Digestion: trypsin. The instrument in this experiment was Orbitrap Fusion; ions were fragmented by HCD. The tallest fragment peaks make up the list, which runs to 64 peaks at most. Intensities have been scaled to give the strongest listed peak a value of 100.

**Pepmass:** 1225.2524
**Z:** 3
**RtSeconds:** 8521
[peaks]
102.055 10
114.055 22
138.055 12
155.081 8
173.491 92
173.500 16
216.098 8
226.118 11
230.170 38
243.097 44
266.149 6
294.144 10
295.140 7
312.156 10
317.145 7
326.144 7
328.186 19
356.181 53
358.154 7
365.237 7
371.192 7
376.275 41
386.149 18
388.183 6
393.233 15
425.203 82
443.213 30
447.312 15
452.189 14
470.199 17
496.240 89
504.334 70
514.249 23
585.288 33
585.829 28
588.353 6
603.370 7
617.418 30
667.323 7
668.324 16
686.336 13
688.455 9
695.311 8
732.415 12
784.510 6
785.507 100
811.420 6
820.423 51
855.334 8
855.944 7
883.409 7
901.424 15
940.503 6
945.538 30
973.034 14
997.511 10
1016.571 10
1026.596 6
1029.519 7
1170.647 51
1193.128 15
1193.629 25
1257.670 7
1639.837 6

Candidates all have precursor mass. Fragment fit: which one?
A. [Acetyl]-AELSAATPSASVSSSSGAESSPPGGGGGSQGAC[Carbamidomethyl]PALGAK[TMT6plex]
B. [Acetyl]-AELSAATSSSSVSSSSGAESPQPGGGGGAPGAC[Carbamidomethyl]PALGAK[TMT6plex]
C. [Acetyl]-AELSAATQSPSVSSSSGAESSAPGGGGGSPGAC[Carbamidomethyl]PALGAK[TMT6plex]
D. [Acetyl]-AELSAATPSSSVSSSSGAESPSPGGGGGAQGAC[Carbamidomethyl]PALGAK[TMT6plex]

C: [Acetyl]-AELSAATQSPSVSSSSGAESSAPGGGGGSPGAC[Carbamidomethyl]PALGAK[TMT6plex].

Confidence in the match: 0.99
Labelled peaks: 376.275 y1; 447.312 y2; 504.334 y3; 617.418 y4; 688.455 y5; 785.507 y6; 945.538 y7; 1016.571 y8; 1170.647 y10; 585.829 y10++; 1257.670 y11; 1639.837 y17; 820.423 y17++; 855.944 y18++; 114.055 b1; 243.097 b2; 356.181 b3; 443.213 b4; 514.249 b5; 585.288 b6; 686.336 b7; 901.424 b9; 811.420 y17-H2O++; 425.203 b4-H2O; 496.240 b5-H2O; 668.324 b7-H2O; 883.409 b9-H2O; 328.186 a3; 155.081 int PG; 216.098 int QS; 226.118 int APG; 317.145 int TQS; 326.144 int PGGGG; 371.192 int SPSV; 386.149 int PGAC[Carbamidomethyl]; 388.183 int ATQS; 102.055 imm(E); 230.170 intact tag